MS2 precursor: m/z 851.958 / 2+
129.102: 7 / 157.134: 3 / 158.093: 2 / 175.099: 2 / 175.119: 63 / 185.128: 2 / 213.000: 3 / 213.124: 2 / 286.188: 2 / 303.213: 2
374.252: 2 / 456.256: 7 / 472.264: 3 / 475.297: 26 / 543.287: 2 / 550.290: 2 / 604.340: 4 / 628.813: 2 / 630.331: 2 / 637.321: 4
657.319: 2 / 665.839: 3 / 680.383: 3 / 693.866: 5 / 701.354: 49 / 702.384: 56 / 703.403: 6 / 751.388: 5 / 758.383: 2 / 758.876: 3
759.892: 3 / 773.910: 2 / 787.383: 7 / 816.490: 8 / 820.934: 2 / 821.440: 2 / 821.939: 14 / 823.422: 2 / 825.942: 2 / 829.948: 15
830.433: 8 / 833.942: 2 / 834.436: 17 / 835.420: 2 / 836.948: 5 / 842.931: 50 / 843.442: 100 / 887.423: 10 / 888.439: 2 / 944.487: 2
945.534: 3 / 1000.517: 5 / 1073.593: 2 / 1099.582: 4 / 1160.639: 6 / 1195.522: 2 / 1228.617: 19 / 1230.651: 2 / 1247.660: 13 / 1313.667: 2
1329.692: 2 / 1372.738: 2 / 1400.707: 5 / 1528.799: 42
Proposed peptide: AIDRSSQEIVETAKR (99%)
Modified residues: none
Formula: C70H123N23O26
Backbone bonds with an ion: 13 of 14
Protein match: Small ribosomal subunit protein uS10 (rpsJ, B2UMU1)
Residues: 17-31
Taxon: Akkermansia muciniphila
Residues the ladder does not order: A1-I2
Labelled peaks: 157.134 -> a_2, 158.093 -> y_1-NH3, 175.119 -> y_1, 185.128 -> b_2, 286.188 -> y_2-NH3, 303.213 -> y_2, 374.252 -> y_3, 456.256 -> b_4, 475.297 -> y_4, 543.287 -> b_5, 550.290 -> b_10++, 604.340 -> y_5, 693.866 -> y_12-NH3++, 702.384 -> y_12++, 703.403 -> y_6, 751.388 -> y_13-NH3++, 758.383 -> b_7, 759.892 -> y_13++, 816.490 -> y_7, 843.442 -> prec-NH3++, 887.423 -> b_8, 945.534 -> y_8, 1000.517 -> b_9, 1073.593 -> y_9, 1099.582 -> b_10, 1160.639 -> y_10, 1228.617 -> b_11, 1247.660 -> y_11, 1400.707 -> b_13, 1528.799 -> b_14

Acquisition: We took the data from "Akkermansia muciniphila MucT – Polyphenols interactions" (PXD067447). The sample under study is from Akkermansia muciniphila ATCC BAA-835. Conditions of this sample: strain: MucT (ATCC BAA-835); material: cells; medium: basal medium; treatment: vehicle control; time: 21 h. Peptides were generated by digestion with trypsin. Peptides were fragmented with HCD and the spectra were recorded on Orbitrap Exploris 480.